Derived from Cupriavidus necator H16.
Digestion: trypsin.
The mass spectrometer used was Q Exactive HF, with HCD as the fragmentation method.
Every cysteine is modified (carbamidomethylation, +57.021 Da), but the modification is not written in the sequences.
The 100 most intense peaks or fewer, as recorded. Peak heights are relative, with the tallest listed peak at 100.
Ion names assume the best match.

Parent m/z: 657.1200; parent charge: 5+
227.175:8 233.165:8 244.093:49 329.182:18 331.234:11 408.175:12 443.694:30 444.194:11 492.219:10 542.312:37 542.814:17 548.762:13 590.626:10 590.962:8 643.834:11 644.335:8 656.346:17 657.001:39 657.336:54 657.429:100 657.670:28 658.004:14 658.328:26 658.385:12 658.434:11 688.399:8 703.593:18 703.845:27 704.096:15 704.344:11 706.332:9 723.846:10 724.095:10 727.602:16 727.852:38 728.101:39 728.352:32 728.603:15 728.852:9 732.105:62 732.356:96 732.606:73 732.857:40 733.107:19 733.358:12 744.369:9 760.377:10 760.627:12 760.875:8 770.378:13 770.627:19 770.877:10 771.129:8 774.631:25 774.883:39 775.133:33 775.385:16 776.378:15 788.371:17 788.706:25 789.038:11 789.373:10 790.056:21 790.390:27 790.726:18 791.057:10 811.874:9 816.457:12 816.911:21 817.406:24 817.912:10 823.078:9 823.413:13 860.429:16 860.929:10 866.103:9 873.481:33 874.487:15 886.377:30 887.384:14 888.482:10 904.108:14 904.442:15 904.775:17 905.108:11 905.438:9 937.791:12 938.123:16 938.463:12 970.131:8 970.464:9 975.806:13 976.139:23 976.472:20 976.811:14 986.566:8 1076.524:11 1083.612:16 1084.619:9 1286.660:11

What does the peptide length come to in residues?
Its length is 31 residues.

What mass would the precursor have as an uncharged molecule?
It is 3280.564 Da, since (m/z − 1.00728) × 5 gives that value.

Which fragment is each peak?
244.09 = b3, 331.23 = y3, 590.63 = y17(3+), 590.96 = y17(3+) isotope, 643.83 = y12(2+), 644.34 = y12(2+) isotope, 744.37 = y21(3+), 776.38 = y7, 790.06 = y22(3+), 790.39 = y22(3+) isotope, 790.73 = y22(3+) 2nd isotope, 791.06 = y22(3+) 3rd isotope, 816.91 = y16(2+), 817.41 = y16(2+) isotope, 817.91 = y16(2+) 2nd isotope, 823.08 = y23(3+), 823.41 = y23(3+) isotope, 904.11 = y25(3+), 904.44 = y25(3+) isotope, 904.78 = y25(3+) 2nd isotope, 905.11 = y25(3+) 3rd isotope, 937.79 = y26(3+), 938.12 = y26(3+) isotope, 938.46 = y26(3+) 2nd isotope, 975.81 = y27(3+), 976.14 = y27(3+) isotope, 976.47 = y27(3+) 2nd isotope, 976.81 = y27(3+) 3rd isotope, 1076.52 = y10, 1286.66 = y12

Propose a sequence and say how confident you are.
DAGINTDQVHYLNAHGTSTPLGDKNESDAIK
ID confidence: 99%

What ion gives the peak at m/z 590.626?
The signal at m/z 590.626 is annotated y17(3+): the last 17 residues (HGTSTPLGDKNESDAIK), charge 3+.

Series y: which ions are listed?
y3, y7, y10, y12, y16, y17, y21, y22, y23, y25, y26 and y27.

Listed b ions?
b3.

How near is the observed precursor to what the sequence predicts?
theoretical_mz=657.1192; error=+1.2 ppm.